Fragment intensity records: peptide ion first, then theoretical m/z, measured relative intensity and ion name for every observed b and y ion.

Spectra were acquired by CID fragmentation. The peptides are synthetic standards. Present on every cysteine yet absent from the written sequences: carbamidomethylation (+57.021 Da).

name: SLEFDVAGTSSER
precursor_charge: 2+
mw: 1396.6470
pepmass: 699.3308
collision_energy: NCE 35
masses: [304.162, 330.166, 391.194, 477.234, 478.226, 534.751, 579.273, 592.261, 599.273, 636.295, 655.815, 691.330, 707.332, 762.367, 806.400, 819.388, 920.436, 921.427, 1007.468, 1068.496, 1094.500, 1197.538, 1223.543]
heights: [30, 110, 160, 70, 330, 10, 190, 140, 210, 1000, 320, 710, 730, 440, 210, 90, 160, 260, 70, 290, 20, 110, 30]
annotation: ["y2", "b3", "y3", "b4", "y4", "y10 2+", "y5", "b5", "y11 2+", "y6", "y12 2+", "b6", "y7", "b7", "y8", "b8", "b9", "y9", "b10", "y10", "b11", "y11", "b12"]

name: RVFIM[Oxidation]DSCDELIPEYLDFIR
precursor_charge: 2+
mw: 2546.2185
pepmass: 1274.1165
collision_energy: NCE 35
masses: [435.271, 516.329, 550.298, 663.365, 761.893, 778.392, 826.446, 865.424, 1016.456, 1025.454, 1052.541, 1130.519, 1140.481, 1165.625, 1278.709, 1382.608, 1407.752, 1495.692, 1522.779, 1682.809, 1721.787, 1769.841, 1884.851, 1997.935]
heights: [240, 20, 30, 40, 20, 370, 260, 20, 20, 10, 830, 30, 530, 120, 70, 70, 900, 290, 50, 30, 110, 1000, 60, 10]
annotation: ["y3", "b4", "y4", "b5", "y12 2+", "b6", "y6", "b7", "y16 2+", "b8", "y8", "b18 2+", "b9", "y9", "y10", "b11", "y11", "b12", "y12", "y13", "b14", "y14", "b15", "b16"]

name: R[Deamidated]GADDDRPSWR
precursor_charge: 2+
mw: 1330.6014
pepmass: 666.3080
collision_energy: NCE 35
masses: [351.196, 408.709, 466.223, 516.205, 523.736, 545.283, 559.255, 579.252, 587.765, 631.232, 701.384, 787.333, 816.411, 931.438, 1157.497]
heights: [50, 80, 90, 20, 10, 60, 20, 10, 1000, 30, 120, 50, 70, 30, 10]
annotation: ["y5 2+", "y6 2+", "y7 2+", "b5", "y8 2+", "y4", "y9 2+", "b10 2+", "y10 2+", "b6", "y5", "b7", "y6", "y7", "b10"]

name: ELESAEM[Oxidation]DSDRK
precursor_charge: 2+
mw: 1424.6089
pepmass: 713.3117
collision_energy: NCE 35
masses: [243.134, 303.214, 372.177, 418.241, 459.209, 505.273, 527.727, 530.246, 592.248, 620.300, 640.259, 648.790, 659.288, 767.335, 806.324, 896.378, 921.351, 967.415, 1008.383, 1054.447, 1123.410, 1183.490, 1279.511, 1296.574]
heights: [60, 1000, 90, 60, 20, 550, 660, 30, 370, 140, 70, 400, 930, 600, 100, 390, 230, 180, 20, 370, 510, 40, 60, 70]
annotation: ["b2", "y2", "b3", "y3", "b4", "y4", "y9 2+", "b5", "y10 2+", "y5", "b11 2+", "y11 2+", "b6", "y6", "b7", "y7", "b8", "y8", "b9", "y9", "b10", "y10", "b11", "y11"]

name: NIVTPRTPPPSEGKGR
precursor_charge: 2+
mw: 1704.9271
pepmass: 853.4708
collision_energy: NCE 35
masses: [327.203, 414.222, 417.257, 428.250, 440.256, 462.749, 513.272, 525.303, 580.825, 591.323, 639.849, 645.346, 681.404, 690.373, 730.384, 737.904, 739.907, 766.415, 782.452, 796.449, 827.437, 924.490, 976.557, 1025.537, 1160.642, 1181.639, 1278.691, 1289.685, 1346.706, 1379.739, 1474.801, 1478.807]
heights: [120, 70, 20, 140, 70, 90, 10, 20, 70, 80, 1000, 80, 180, 570, 130, 50, 550, 150, 80, 30, 290, 810, 10, 420, 30, 20, 660, 30, 30, 170, 20, 30]
annotation: ["b3", "y8 2+", "y4", "b4", "b8 2+", "y9 2+", "y10 2+", "b5", "b11 2+", "y11 2+", "y12 2+", "b12 2+", "b6", "y13 2+", "y7", "b14 2+", "y14 2+", "b15 2+", "b7", "y15 2+", "y8", "y9", "b9", "y10", "b11", "y11", "y12", "b12", "b13", "y13", "b14", "y14"]

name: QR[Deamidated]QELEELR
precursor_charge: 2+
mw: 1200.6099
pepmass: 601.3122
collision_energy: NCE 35
masses: [175.119, 286.151, 288.203, 414.210, 417.246, 458.740, 537.283, 543.252, 546.288, 656.336, 659.372, 785.379, 788.415, 914.421, 916.473, 1027.505]
heights: [50, 60, 350, 20, 720, 120, 30, 20, 1000, 20, 590, 30, 440, 50, 600, 20]
annotation: ["y1", "b2", "y2", "b3", "y3", "y7 2+", "y8 2+", "b4", "y4", "b5", "y5", "b6", "y6", "b7", "y7", "b8"]

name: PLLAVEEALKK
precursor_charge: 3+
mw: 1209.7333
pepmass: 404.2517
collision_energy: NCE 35
masses: [147.113, 211.144, 230.168, 275.208, 294.689, 324.228, 359.211, 388.292, 395.265, 408.745, 444.263, 459.329, 494.334, 500.806, 532.821, 557.348, 588.372, 623.376, 717.414, 752.419, 816.483, 823.456, 887.520, 936.540]
heights: [40, 150, 70, 30, 60, 90, 40, 90, 270, 20, 190, 210, 210, 1000, 10, 500, 170, 140, 80, 50, 40, 20, 20, 30]
annotation: ["y1", "b2", "y4 2+", "y2", "y5 2+", "b3", "y6 2+", "y3", "b4", "y7 2+", "y8 2+", "y4", "b5", "y9 2+", "b10 2+", "y10 2+", "y5", "b6", "y6", "b7", "y7", "b8", "y8", "b9"]

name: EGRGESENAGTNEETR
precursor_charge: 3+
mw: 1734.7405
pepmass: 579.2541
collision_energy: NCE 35
masses: [175.119, 187.071, 276.167, 324.651, 343.172, 373.159, 375.175, 400.194, 403.686, 405.209, 430.181, 439.204, 465.699, 494.210, 496.226, 529.237, 534.252, 544.734, 560.747, 601.755, 604.263, 616.269, 648.295, 666.277, 697.295, 730.798, 745.311, 749.342, 781.322, 803.856, 806.364, 859.354, 877.401, 930.391, 987.413, 991.444, 1088.460]
heights: [30, 10, 190, 50, 10, 60, 90, 20, 160, 180, 430, 180, 1000, 250, 190, 50, 200, 280, 150, 90, 20, 50, 460, 160, 10, 110, 280, 250, 70, 10, 950, 290, 150, 260, 40, 30, 20]
annotation: ["y1", "b2", "y2", "y5 2+", "b3", "b7 2+", "y6 2+", "b4", "y7 2+", "y3", "b8 2+", "y8 2+", "b9 2+", "b10 2+", "y9 2+", "b5", "y4", "b11 2+", "y10 2+", "b12 2+", "y11 2+", "b6", "y5", "b13 2+", "y13 2+", "b14 2+", "b7", "y6", "b15 2+", "y15 2+", "y7", "b8", "y8", "b9", "b10", "y9", "b11"]

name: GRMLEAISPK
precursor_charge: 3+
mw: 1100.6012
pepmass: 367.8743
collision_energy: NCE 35
masses: [147.113, 166.102, 214.130, 222.644, 229.631, 244.166, 258.163, 294.152, 322.684, 329.671, 331.198, 345.170, 386.213, 429.729, 444.282, 458.254, 478.255, 515.319, 587.297, 644.361, 658.334]
heights: [10, 10, 30, 160, 50, 50, 490, 1000, 70, 690, 680, 160, 480, 50, 590, 190, 20, 910, 300, 100, 170]
annotation: ["y1", "y3 2+", "b2", "y4 2+", "b4 2+", "y2", "y5 2+", "b5 2+", "y6 2+", "b6 2+", "y3", "b3", "b7 2+", "b8 2+", "y4", "b4", "b9 2+", "y5", "b5", "y6", "b6"]

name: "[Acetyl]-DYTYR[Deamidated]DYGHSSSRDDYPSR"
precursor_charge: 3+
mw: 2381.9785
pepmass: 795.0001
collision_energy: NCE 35
masses: [262.151, 321.108, 359.204, 376.664, 422.156, 454.715, 498.231, 522.267, 539.212, 541.747, 585.219, 637.294, 651.257, 653.792, 682.303, 694.773, 738.289, 752.321, 763.835, 816.340, 821.348, 857.331, 873.853, 899.891, 908.422, 931.367, 981.422, 1012.898, 1031.946, 1061.425, 1077.416, 1104.941, 1169.518, 1214.475, 1301.507]
heights: [20, 50, 10, 30, 100, 10, 30, 480, 20, 60, 280, 100, 10, 170, 340, 30, 40, 50, 580, 20, 1000, 20, 60, 350, 20, 290, 310, 10, 110, 10, 10, 50, 10, 30, 20]
annotation: ["y2", "b2", "y3", "y6 2+", "b3", "y7 2+", "y8 2+", "y4", "b8 2+", "y9 2+", "b4", "y5", "b10 2+", "y11 2+", "y12 2+", "b11 2+", "b12 2+", "y6", "y13 2+", "b13 2+", "y14 2+", "b6", "b14 2+", "y15 2+", "y7", "b15 2+", "y16 2+", "b16 2+", "y17 2+", "b17 2+", "b8", "b18 2+", "y10", "b9", "b10"]